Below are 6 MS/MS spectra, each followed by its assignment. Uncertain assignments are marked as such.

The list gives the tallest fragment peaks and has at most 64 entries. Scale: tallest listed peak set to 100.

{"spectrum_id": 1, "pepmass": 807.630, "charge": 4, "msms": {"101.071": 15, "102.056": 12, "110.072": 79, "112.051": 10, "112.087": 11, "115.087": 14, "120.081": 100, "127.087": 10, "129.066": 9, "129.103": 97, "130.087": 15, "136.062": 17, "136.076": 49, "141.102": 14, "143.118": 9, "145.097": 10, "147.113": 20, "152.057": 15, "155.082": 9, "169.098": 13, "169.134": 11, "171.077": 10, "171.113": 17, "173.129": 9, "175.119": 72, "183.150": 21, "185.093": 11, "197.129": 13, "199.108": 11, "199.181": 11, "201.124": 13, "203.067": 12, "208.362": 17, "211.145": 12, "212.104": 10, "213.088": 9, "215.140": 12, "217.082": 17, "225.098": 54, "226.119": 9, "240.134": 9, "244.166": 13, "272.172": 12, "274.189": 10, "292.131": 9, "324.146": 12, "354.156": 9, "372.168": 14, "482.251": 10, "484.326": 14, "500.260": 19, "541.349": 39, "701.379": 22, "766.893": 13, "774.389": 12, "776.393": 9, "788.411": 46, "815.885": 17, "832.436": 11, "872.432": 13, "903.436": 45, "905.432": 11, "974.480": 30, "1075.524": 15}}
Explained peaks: -
Putative IDs: no peptide assigned

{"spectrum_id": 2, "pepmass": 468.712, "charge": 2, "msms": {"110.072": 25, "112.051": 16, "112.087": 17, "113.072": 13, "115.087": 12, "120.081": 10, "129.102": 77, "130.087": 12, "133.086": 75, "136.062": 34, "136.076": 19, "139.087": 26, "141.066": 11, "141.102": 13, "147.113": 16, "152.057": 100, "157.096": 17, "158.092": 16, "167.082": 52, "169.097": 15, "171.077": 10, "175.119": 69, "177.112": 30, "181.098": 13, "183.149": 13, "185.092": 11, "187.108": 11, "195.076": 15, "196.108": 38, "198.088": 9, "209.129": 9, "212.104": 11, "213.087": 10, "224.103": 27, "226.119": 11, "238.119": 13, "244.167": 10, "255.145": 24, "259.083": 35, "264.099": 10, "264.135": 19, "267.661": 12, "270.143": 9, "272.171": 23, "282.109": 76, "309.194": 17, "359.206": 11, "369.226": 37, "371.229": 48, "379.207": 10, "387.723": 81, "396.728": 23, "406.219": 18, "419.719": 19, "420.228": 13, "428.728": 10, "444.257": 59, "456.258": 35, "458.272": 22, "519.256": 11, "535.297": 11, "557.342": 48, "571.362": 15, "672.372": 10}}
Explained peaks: y1 at 175.119, y4 at 444.257, y5 at 557.342, y6 at 672.372, y1-NH3 at 158.092, b2-H3PO4 at 167.082, b3-H3PO4 at 282.109, parent-H3PO4^2+ at 419.719, int PAT at 270.143, imm(R-NH3) at 112.087
Putative IDs:
1. S[Phospho]PDLPATR | 75%
2. another sequence or form | 25%

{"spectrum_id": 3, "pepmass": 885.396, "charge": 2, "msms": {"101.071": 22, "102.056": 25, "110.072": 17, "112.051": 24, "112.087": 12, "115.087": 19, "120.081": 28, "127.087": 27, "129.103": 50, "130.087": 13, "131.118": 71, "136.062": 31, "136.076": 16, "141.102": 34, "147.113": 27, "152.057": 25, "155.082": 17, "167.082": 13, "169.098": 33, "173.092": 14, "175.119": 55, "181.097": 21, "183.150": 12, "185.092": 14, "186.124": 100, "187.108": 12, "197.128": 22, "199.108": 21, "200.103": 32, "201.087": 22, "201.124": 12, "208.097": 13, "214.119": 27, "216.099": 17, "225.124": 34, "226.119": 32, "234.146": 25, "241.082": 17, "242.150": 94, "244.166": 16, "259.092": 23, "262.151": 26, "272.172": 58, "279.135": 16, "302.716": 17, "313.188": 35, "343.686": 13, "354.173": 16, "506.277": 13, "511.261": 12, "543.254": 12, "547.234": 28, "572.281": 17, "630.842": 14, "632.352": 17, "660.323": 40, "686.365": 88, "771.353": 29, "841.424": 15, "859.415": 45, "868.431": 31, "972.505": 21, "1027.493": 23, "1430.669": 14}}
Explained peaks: -
Putative IDs: no reliable match

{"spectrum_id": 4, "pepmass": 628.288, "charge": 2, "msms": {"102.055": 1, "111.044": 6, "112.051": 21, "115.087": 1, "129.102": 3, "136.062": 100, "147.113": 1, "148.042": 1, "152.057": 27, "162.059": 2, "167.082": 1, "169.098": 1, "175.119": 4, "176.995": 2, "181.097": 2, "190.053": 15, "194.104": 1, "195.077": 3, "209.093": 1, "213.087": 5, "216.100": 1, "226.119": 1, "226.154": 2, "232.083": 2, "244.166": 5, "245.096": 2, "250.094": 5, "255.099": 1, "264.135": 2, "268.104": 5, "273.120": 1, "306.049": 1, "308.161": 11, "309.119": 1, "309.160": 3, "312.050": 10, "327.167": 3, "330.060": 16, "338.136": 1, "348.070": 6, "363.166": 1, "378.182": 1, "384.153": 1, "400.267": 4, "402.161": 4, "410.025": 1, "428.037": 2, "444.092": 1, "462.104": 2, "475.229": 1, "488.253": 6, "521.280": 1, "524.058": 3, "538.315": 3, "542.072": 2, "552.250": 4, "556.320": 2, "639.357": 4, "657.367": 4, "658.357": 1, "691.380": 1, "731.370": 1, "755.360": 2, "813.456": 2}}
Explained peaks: -
Putative IDs: no peptide assigned

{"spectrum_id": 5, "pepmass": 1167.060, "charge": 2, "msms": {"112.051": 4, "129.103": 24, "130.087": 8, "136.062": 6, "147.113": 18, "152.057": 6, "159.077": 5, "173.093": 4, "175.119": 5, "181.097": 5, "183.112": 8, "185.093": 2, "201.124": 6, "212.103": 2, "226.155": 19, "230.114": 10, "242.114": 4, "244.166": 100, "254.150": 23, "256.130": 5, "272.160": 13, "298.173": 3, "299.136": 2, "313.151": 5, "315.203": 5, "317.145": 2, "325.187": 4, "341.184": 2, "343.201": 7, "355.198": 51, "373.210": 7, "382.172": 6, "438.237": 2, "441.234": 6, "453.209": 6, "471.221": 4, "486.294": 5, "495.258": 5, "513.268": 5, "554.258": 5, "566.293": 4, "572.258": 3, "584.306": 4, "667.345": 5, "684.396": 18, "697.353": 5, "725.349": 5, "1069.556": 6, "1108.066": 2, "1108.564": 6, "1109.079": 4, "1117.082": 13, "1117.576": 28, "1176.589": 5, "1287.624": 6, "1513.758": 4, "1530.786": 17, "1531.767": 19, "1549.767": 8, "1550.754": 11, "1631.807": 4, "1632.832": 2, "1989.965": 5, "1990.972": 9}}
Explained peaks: y1 at 147.113, y5 at 495.258, y10 at 1069.556, b2 at 185.093, b3 at 256.130, y1-H2O at 129.103, y1-NH3 at 130.087
Putative IDs:
1. SPAPPGFSRSS[Phospho]LSPAYRSGGFK | 25%
2. SPAPPGFSRS[Phospho]SLSPAYRSGGFK | 15%
3. SPAPPGFS[Phospho]RSSLSPAYRSGGFK | 10%
4. SPAPPGFSRSSLS[Phospho]PAYRSGGFK | 5%
5. another sequence or form | 45%
These differ only in where the modification sits.

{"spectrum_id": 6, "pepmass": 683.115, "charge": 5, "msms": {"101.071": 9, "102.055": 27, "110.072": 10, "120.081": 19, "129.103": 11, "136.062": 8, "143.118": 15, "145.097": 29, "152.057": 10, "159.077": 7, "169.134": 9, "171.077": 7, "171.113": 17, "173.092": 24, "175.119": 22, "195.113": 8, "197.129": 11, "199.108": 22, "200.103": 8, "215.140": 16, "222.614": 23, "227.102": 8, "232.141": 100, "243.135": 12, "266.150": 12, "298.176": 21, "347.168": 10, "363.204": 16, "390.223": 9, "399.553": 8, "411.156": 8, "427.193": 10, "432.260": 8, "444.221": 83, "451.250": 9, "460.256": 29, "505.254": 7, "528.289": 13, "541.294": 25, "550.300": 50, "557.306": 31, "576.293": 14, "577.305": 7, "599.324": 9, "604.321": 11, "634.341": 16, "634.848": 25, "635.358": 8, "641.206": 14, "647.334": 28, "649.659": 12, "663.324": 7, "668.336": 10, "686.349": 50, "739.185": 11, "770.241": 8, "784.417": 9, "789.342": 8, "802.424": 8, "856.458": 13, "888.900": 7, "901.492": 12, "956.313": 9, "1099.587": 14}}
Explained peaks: -
Putative IDs: no confident match

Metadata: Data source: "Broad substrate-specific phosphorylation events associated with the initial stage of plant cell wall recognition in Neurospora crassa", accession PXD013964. Source species: Neurospora crassa. The enzyme used for digestion was trypsin. Which instrument? Q Exactive.